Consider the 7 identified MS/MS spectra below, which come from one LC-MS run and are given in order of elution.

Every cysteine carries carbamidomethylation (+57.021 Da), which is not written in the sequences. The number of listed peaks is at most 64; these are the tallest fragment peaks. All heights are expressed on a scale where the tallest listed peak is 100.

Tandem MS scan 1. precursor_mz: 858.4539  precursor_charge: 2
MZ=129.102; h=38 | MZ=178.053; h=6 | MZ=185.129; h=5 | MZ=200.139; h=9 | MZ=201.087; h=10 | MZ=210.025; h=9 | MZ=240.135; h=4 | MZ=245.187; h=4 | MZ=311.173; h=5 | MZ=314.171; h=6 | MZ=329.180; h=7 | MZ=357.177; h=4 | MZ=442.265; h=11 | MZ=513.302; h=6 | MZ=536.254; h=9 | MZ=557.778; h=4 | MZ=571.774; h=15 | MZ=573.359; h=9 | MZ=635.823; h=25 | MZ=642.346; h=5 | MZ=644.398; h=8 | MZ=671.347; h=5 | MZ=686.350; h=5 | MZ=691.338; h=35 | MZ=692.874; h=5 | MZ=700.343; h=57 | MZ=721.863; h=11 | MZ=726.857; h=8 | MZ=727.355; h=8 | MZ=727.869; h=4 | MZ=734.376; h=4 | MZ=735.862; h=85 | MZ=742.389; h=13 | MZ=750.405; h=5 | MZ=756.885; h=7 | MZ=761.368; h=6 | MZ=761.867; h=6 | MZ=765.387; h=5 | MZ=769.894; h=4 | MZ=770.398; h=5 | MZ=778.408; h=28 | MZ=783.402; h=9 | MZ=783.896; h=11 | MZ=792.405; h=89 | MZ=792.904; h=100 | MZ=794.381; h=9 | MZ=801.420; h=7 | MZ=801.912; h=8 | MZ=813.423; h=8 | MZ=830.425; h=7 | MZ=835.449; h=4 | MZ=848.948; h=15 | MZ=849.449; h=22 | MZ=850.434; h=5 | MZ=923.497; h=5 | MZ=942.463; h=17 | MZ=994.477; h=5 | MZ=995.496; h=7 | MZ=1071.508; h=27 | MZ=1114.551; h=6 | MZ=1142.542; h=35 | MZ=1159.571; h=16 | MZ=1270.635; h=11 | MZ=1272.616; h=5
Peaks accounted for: 245.187 y2 +LL; 573.359 y5 +KEA; 644.398 y6 +A; 200.139 b2 +AK; 329.180 b3 +E; 742.389 b6 +RQE; 813.423 b7 +A; 942.463 b8 +E; 1071.508 b9 +E; 536.254 b9 2+; 1142.542 b10 +A; 571.774 b10 2+; 1270.635 b11 +K; 635.823 b11 2+; 700.343 b12 2+ +E; 735.862 b13 2+ +A; 792.405 b14 2+ +L; 311.173 b3-H2O; 691.338 b12-H2O 2+; 726.857 b13-H2O 2+; 727.355 b13-NH3 2+; 783.402 b14-H2O 2+; 783.896 b14-NH3 2+; 1114.551 a10; 848.948 parent-H2O 2+; 185.129 int(AL); 201.087 int(EA); 314.171 int(EAL); 442.265 int(KEAL); 792.904 b14 2+ iso1; 849.449 parent-H2O 2+ iso1
Peptide candidates:
1) AKERQEAEEAKEALL via the M+1 peak | 0.99
Molecular formula: C72H123N21O27; Monoisotopic mass: 1713.8897 Da

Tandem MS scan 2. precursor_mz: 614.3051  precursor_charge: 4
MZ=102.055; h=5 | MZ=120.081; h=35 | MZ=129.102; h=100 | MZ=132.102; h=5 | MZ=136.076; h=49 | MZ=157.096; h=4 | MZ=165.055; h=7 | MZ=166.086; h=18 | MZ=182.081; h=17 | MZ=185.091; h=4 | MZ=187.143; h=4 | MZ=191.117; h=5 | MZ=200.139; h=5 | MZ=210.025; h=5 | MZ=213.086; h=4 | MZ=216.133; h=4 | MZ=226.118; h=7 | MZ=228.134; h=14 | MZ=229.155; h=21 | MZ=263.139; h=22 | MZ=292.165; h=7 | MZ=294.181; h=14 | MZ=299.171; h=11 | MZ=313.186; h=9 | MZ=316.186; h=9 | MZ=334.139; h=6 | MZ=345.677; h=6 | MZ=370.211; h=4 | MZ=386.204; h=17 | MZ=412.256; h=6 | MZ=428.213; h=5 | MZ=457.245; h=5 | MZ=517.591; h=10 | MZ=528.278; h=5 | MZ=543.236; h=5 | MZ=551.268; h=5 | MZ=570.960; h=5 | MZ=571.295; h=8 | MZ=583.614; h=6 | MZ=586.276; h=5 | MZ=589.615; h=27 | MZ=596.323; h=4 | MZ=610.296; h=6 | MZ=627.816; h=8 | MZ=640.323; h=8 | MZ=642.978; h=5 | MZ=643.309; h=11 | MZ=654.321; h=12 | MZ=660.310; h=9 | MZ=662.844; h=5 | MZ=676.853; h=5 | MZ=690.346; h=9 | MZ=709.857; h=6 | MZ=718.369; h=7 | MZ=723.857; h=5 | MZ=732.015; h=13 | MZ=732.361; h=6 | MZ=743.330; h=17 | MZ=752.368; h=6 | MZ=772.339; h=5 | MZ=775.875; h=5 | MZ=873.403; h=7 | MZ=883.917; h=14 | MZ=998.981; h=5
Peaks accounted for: 166.086 y1 +F; 294.181 y2 +K; 457.245 y3 +Y; 528.278 y4 +A; 643.309 y5 +D; 772.339 y6 +E; 873.403 y7 +T; 570.960 y14 3+; 157.096 b2 +VG; 743.330 b7; 676.853 b12 2+; 998.981 b18 2+; 191.117 b4-H2O 2+; 610.296 b6-H2O; 129.102 a2; 185.091 int(DP-CO); 213.086 int(DP); 292.165 int(YK); 102.055 Imm-E; 120.081 Imm-F; 136.076 Imm-Y; 571.295 y14 3+ iso1
Peptide candidates:
1) VGNKNDDPERKVVETEDAYKF via the M+1 peak | 0.99
Molecular formula: C106H165N29O38; Monoisotopic mass: 2452.1870 Da

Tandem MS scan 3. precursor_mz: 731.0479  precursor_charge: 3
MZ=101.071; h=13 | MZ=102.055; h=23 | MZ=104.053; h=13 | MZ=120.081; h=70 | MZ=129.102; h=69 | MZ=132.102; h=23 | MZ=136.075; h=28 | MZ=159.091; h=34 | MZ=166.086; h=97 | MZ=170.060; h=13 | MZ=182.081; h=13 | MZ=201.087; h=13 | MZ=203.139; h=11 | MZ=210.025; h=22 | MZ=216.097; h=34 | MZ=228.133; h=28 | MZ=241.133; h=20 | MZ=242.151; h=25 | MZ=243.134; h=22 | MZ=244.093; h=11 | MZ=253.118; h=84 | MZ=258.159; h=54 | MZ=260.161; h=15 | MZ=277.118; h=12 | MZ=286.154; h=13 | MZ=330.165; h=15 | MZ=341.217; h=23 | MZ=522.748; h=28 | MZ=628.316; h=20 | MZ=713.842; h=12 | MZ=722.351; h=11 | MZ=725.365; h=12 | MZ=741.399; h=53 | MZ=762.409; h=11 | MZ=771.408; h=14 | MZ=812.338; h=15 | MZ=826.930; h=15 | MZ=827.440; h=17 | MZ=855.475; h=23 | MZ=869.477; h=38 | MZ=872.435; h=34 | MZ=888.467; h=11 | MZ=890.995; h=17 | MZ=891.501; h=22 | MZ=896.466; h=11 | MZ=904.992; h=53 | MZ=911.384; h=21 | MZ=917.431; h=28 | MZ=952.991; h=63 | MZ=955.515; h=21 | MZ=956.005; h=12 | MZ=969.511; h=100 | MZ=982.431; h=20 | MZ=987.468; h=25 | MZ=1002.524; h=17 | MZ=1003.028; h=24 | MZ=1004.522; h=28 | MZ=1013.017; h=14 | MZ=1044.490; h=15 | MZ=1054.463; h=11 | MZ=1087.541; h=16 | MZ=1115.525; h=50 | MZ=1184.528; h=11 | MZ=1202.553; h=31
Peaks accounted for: 166.086 y1 +F; 253.118 y2 +S; 762.409 y7; 888.467 y17 2+; 952.991 y18 2+ +E; 1002.524 y19 2+ +V; 286.154 b2 +WV; 1087.541 b9; 771.408 b14 2+; 869.477 b16 2+ +PV; 904.992 b17 2+ +A; 969.511 b18 2+ +E; 1013.017 b19 2+ +S; 872.435 y9-H2O; 896.466 b17-NH3 2+; 1004.522 b19-NH3 2+; 258.159 a2; 201.087 int(AE); 242.151 int(GAL); 102.055 Imm-E; 120.081 Imm-F; 159.091 Imm-W; 1003.028 y19 2+ iso1
Peptide candidates:
1) WVEESTARKGRGALPVAESF via the M+1 peak | 0.99
Molecular formula: C97H152N28O30; Monoisotopic mass: 2189.1229 Da

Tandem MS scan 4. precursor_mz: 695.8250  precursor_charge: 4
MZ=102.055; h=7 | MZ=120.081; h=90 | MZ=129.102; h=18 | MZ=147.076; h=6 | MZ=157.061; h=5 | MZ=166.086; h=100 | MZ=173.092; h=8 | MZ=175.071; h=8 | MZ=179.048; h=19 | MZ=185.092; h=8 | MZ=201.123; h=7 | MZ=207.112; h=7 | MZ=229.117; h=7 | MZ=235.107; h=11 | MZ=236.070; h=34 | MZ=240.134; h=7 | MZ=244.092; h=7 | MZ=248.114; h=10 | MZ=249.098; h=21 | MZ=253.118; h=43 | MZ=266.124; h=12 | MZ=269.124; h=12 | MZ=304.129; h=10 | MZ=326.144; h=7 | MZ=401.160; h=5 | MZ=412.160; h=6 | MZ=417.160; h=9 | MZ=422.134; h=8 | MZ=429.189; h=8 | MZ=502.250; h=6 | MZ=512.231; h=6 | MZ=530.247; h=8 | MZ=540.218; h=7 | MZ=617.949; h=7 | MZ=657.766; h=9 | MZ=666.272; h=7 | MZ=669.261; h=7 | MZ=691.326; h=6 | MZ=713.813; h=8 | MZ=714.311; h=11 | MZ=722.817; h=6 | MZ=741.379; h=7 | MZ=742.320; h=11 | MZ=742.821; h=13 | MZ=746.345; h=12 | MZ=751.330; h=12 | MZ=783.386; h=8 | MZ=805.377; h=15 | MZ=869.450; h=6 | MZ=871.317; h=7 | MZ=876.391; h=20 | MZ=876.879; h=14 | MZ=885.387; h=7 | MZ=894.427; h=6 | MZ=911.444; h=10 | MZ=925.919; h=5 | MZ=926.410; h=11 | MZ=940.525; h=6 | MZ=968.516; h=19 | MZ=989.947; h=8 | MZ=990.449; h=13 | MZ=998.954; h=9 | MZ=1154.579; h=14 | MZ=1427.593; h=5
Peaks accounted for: 166.086 y1 +F; 253.118 y2 +S; 783.386 y7; 911.444 y8 +Q; 266.124 b2 +QH; 429.189 b3 +Y; 666.272 b11 2+; 722.817 b12 2+ +L; 751.330 b13 2+ +G; 885.387 b16 2+ +PGN; 998.954 b18 2+ +VQ; 235.107 y2-H2O; 248.114 b2-H2O; 249.098 b2-NH3; 412.160 b3-NH3; 540.218 b4-NH3; 669.261 b5-NH3; 871.317 b7-NH3; 657.766 b11-NH3 2+; 1427.593 b12-NH3; 713.813 b12-H2O 2+; 714.311 b12-NH3 2+; 742.320 b13-H2O 2+; 742.821 b13-NH3 2+; 876.391 b16-H2O 2+; 876.879 b16-NH3 2+; 925.919 b17-H2O 2+; 926.410 b17-NH3 2+; 989.947 b18-H2O 2+; 147.076 int(SS-CO); 157.061 int(SS-H2O); 175.071 int(SS); 201.123 int(EV-CO); 229.117 int(EV); 269.124 int(PGN); 326.144 int(GPGN); 102.055 Imm-E; 120.081 Imm-F; 990.449 b18-H2O 2+ iso1
Peptide candidates:
1) QHYQESDKGEELGPGNVQKEVSSSF via the M+1 peak | 0.90
Molecular formula: C118H179N33O45; Monoisotopic mass: 2778.2733 Da

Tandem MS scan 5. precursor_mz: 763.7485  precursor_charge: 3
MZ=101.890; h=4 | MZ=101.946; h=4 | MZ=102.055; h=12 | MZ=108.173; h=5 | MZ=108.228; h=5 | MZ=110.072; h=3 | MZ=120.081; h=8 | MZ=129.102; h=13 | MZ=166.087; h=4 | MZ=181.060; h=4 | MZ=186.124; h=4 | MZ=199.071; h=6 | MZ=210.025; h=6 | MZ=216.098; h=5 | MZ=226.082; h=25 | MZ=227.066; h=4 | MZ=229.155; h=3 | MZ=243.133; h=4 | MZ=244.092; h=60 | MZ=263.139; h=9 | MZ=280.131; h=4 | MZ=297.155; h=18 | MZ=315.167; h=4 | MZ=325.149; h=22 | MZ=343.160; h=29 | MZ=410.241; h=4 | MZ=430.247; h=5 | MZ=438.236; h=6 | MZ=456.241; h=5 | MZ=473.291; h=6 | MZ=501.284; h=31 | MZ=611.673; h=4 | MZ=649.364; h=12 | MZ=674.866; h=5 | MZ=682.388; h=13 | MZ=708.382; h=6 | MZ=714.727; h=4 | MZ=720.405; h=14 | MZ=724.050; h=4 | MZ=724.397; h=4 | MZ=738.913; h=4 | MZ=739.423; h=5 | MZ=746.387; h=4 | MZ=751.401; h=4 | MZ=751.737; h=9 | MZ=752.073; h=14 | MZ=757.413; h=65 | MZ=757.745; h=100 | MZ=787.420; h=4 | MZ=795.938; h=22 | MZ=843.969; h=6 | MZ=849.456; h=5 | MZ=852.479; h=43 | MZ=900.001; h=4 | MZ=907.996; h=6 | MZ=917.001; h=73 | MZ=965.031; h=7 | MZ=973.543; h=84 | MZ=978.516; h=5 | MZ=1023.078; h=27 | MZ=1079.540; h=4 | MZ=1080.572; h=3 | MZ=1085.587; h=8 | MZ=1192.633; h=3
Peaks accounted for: 166.087 y1 +F; 720.405 y6; 849.456 y7 +E; 1079.540 y9 +TE; 1192.633 y10 +I; 674.866 y11 2+ +R; 738.913 y12 2+ +K; 795.938 y13 2+ +N; 852.479 y14 2+ +I; 917.001 y15 2+ +E; 973.543 y16 2+ +L; 649.364 y16 3+; 1023.078 y17 2+ +V; 682.388 y17 3+; 244.092 b2 +EN; 343.160 b3 +V; 456.241 b4 +L; 787.420 y13-NH3 2+; 843.969 y14-NH3 2+; 907.996 y15-H2O 2+; 965.031 y16-NH3 2+; 226.082 b2-H2O; 227.066 b2-NH3; 325.149 b3-H2O; 438.236 b4-H2O; 102.055 a1; 216.098 a2; 315.167 a3; 757.413 parent-H2O 3+; 757.745 parent-NH3 3+; 243.133 int(LE); 120.081 Imm-F
Peptide candidates:
1) ENVLEINKRITEEQARKAF via the M+1 peak | 0.99
Molecular formula: C99H166N30O32; Monoisotopic mass: 2287.2284 Da

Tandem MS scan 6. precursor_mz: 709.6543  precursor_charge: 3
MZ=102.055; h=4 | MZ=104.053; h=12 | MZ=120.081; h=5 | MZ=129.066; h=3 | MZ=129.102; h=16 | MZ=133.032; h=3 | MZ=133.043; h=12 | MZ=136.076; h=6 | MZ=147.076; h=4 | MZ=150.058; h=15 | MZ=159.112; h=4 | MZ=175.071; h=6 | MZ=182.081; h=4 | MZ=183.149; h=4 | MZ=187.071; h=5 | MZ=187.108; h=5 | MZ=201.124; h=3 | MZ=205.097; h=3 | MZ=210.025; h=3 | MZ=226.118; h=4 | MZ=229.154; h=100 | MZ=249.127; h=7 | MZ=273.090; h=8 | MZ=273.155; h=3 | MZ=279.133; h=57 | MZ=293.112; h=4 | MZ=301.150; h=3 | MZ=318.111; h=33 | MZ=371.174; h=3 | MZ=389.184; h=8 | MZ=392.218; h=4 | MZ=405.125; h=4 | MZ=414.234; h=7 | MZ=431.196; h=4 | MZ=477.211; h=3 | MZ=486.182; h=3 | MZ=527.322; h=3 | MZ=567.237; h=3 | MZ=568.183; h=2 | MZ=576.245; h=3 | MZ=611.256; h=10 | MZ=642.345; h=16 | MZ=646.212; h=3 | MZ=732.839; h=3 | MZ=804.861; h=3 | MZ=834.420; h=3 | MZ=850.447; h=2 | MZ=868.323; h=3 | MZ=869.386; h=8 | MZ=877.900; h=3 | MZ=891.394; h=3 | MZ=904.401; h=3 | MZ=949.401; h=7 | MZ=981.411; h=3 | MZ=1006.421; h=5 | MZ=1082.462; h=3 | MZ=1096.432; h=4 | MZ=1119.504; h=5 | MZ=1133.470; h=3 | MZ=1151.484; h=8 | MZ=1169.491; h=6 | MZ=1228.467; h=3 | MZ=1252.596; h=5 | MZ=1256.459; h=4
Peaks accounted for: 229.154 y2 +PL; 389.184 y3 +C; 414.234 b4; 527.322 b5 +L; 642.345 b6 +D; 1252.596 b11; 732.839 b13 2+ +PD; 804.861 b15 2+ +SG; 869.386 b16 2+ +E; 949.401 b17 2+ +C; 371.174 y3-H2O; 201.124 a2; 301.150 int(DKG); 486.182 int(PDSGE); 611.256 int(PNFHD); 646.212 int(PDSGEC); 102.055 Imm-E; 120.081 Imm-F; 133.043 Imm-C(cam)
Peptide candidates:
1) LDKGLDPNFHDPDSGECPL via the M+1 peak | 0.90
Molecular formula: C91H136N24O33S; Monoisotopic mass: 2124.9422 Da

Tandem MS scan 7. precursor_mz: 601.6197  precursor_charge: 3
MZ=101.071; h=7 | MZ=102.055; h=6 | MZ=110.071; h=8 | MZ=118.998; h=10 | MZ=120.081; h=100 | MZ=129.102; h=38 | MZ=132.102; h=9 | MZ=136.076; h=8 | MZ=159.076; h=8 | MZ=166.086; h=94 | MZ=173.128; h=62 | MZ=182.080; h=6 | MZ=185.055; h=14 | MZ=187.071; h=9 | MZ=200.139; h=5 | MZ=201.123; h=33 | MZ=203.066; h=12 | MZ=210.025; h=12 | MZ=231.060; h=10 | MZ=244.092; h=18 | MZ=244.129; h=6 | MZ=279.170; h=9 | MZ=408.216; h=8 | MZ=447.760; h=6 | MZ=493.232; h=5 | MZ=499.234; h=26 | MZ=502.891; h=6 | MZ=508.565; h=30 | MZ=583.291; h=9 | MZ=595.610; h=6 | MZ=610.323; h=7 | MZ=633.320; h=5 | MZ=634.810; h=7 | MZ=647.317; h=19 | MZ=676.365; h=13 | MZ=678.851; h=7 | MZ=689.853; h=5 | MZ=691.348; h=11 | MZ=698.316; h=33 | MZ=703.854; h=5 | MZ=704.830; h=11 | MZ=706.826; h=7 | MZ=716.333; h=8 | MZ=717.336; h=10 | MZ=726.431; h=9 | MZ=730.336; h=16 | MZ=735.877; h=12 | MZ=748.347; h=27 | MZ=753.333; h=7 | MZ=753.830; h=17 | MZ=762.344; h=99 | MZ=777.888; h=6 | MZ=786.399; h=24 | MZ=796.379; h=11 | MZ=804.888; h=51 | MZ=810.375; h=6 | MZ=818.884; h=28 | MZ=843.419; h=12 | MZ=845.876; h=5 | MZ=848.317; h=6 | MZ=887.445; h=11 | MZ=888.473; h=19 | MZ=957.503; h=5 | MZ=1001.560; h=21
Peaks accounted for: 166.086 y1 +F; 279.170 y2 +L; 610.323 y9 2+; 678.851 y10 2+ +H; 735.877 y11 2+ +N; 786.399 y12 2+ +T; 231.060 b2 +DD; 698.316 b11 2+; 762.344 b12 2+ +Q; 818.884 b13 2+ +L; 777.888 y12-NH3 2+; 753.333 b12-H2O 2+; 753.830 b12-NH3 2+; 810.375 b13-NH3 2+; 203.066 a2; 595.610 parent-NH3 3+; 101.071 Imm-Q; 102.055 Imm-E; 110.071 Imm-H; 120.081 Imm-F
Peptide candidates:
1) DDTNHERERLEQLF via the M+1 peak | 0.99
Molecular formula: C75H116N24O28; Monoisotopic mass: 1800.8391 Da

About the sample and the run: The sample derives from Homo sapiens. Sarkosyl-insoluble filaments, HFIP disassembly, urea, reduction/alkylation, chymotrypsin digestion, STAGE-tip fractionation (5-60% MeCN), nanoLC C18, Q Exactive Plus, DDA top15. Recorded for this sample: material: prefrontal cortex, sarkosyl-insoluble filament extract; clinical group: FTLD-TDP type C; extract: sarkosyl-insoluble, chymotrypsin digest; fraction: 1. Digested with chymotrypsin. The measurements used Q Exactive Plus as the mass spectrometer and HCD for fragmentation.